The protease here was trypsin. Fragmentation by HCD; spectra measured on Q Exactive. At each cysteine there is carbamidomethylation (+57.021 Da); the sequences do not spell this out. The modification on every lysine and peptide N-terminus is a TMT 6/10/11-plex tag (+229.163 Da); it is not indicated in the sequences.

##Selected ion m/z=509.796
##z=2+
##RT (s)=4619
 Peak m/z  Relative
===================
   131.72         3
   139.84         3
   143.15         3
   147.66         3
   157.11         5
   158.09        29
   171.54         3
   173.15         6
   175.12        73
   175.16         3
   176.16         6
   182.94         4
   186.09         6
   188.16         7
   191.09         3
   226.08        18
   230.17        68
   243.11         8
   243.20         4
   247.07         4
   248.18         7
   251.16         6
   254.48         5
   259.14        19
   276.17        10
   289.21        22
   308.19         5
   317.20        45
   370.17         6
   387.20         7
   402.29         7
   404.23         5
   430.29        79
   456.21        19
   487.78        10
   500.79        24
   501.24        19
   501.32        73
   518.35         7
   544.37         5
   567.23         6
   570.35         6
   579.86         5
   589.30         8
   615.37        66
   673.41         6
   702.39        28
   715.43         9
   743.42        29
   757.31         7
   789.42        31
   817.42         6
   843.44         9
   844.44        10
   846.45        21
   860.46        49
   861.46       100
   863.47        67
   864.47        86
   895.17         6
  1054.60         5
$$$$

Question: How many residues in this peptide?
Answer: 7 residues.

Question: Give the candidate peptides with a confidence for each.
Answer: SLANQTR - 99%

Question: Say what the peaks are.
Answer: 157.11 is y(1)-H2O | 158.09 is y(1)-NH3 | 175.12 is y(1) | 186.09 is internal AN | 230.17 is whole tag | 243.11 is internal NQ | 259.14 is y(2)-NH3 | 276.17 is y(2) | 289.21 is a(1) | 317.20 is b(1) | 387.20 is y(3)-NH3 | 402.29 is a(2) | 404.23 is y(3) | 430.29 is b(2) | 500.79 is precursor-H2O++ | 501.24 is y(4)-NH3 | 501.32 is b(3) | 589.30 is y(5) | 615.37 is b(4) | 702.39 is y(6) | 715.43 is a(5) | 743.42 is b(5)

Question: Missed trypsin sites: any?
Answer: Count: 0.

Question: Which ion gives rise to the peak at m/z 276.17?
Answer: m/z: 276.17 | Ion: y(2) | Description: the last 2 residues (TR), charge 1+